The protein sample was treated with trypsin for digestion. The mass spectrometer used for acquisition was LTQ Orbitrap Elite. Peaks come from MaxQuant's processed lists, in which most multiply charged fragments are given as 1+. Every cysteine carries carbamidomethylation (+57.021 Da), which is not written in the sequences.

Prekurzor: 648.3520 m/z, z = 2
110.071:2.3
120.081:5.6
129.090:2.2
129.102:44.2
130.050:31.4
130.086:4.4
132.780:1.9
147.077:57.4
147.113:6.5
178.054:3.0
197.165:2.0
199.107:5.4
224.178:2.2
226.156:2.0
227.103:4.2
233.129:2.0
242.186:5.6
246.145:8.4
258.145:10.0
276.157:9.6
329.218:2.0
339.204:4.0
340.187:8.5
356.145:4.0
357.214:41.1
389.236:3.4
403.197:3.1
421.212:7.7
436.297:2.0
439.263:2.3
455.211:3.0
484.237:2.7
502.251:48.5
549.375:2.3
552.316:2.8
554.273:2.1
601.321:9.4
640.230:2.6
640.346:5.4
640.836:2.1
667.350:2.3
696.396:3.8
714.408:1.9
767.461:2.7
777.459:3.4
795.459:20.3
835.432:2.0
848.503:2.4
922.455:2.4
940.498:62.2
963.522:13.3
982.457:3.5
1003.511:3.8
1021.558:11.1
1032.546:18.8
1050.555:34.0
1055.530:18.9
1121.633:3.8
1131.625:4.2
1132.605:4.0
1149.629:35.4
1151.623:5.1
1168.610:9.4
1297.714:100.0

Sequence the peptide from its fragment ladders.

Precursor record: m/z 648.3520 | charge 2+ | neutral mass 1294.689 Da.

b series, read from the N-terminus, starting from a proton (1.007):
b2 226.156: +225.149 = perhaps K + P (order unknown)
b4 436.297: +210.141 = perhaps L/I + P (order unknown)
b5 549.375: +113.078 = L/I
b7 777.459: +228.084 = perhaps M + P, or N + N (order unknown)
b8 848.503: +71.044 = A
b9 963.522: +115.019 = D
b10 1050.555: +87.033 = S
b11 1149.629: +99.074 = V
Taking water and the last b ion from MH+ leaves 128.06 = Q

That gives <225.149><210.141>L<228.084>ADSVQ; these steps do not settle the rest. Mass does not tell L from I, so L stands for either.

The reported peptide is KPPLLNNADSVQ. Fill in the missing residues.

KP accounts for the 225.149 gap (calc. 225.148).
PL accounts for the 210.141 gap (calc. 210.137).
NN accounts for the 228.084 gap (calc. 228.086).
Calculated mass 1294.688 Da; observed 1294.689 Da.

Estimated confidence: 0.99
Peak identities: 130.050 -> y1-NH3; 147.077 -> y1; 226.156 -> b2; 246.145 -> y2; 389.236 -> b7++; 436.297 -> b4; 549.375 -> b5; 552.316 -> int. PLLNN; 777.459 -> b7; 848.503 -> b8; 963.522 -> b9; 1032.546 -> b10-H2O; 1050.555 -> b10; 1121.633 -> a11; 1131.625 -> b11-H2O; 1132.605 -> b11-NH3; 1149.629 -> b11